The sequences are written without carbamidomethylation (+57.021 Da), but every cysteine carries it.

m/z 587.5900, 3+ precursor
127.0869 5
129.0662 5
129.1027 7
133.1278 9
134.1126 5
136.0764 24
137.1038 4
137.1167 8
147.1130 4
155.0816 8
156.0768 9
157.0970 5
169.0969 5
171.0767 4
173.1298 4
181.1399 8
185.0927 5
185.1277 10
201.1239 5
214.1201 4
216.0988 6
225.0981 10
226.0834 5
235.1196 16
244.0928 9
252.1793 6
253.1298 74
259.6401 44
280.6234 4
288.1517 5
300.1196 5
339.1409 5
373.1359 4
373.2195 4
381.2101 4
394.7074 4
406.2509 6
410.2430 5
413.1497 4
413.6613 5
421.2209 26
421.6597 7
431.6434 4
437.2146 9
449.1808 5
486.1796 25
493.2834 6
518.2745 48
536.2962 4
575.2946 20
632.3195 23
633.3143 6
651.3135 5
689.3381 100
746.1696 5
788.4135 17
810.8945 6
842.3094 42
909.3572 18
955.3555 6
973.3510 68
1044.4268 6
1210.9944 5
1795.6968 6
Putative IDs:
- SHNM[Oxidation]PSDGMVGGGPPAPH, confident
Modified residues: oxidation on M4 | Chemical formula: C72H109N23O25S2 | Monoisotopic mass: 1759.7406 Da | Error: +4.3 ppm | Matched intensity: 73% | Taxon: Homo sapiens | Precursor neutral mass: 1759.748 Da | Residues whose order the peaks leave open: S1-H2, P5-G8, P15-A16
Annotated peaks: 689.3381 -> y8; 253.1298 -> y2; 973.3510 -> b9; 518.2745 -> y5; 259.6401 -> y5++; 842.3094 -> b8; 421.2209 -> y4; 486.1796 -> b4; 632.3195 -> y7; 575.2946 -> y6; 909.3572 -> b9-CH4SO; 788.4135 -> y9; 235.1196 -> y2-H2O; 225.0981 -> b2; 156.0768 -> y1; 155.0816 -> GP internal; 129.1027 -> VG-CO internal; 421.6597 -> b8++; 339.1409 -> b3; 300.1196 -> PSD internal; 157.0970 -> VG internal; 169.0969 -> PA internal; 127.0869 -> GP-CO internal; 185.0927 -> PS internal; 288.1517 -> y6++; 214.1201 -> VGG internal; 413.1497 -> b8-NH3++; 394.7074 -> y9++

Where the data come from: The biological material was derived from Homo sapiens. Sample conditions: material: cultured cells; fraction: HILIC fraction 14. Fragmentation was done with HCD.